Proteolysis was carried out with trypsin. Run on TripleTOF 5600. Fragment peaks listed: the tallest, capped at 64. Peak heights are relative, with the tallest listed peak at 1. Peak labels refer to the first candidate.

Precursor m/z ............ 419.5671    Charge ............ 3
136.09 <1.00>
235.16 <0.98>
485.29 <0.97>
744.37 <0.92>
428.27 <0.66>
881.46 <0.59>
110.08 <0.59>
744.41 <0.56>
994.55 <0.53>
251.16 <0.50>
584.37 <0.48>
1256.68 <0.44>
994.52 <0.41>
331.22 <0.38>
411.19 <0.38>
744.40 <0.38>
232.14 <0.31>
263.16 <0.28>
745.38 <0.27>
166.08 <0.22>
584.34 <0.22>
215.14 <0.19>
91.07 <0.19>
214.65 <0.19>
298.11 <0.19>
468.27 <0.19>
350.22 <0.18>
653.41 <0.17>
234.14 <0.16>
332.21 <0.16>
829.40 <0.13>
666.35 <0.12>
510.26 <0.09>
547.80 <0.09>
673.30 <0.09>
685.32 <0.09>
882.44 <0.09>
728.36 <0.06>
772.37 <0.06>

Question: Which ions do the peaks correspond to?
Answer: y2 at 232.14, y4 at 428.27, y5 at 485.29, y6 at 584.34, y7 at 744.37, y8 at 881.46, y9 at 994.52, b5 at 673.30, b6 at 772.37, b7 at 829.40, y5-NH3 at 468.27, y7 M+1 at 745.38

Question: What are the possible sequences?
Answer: YVIHC[Carbamidomethyl]VGPVGR
Match confidence: 99%
Competing matches: none close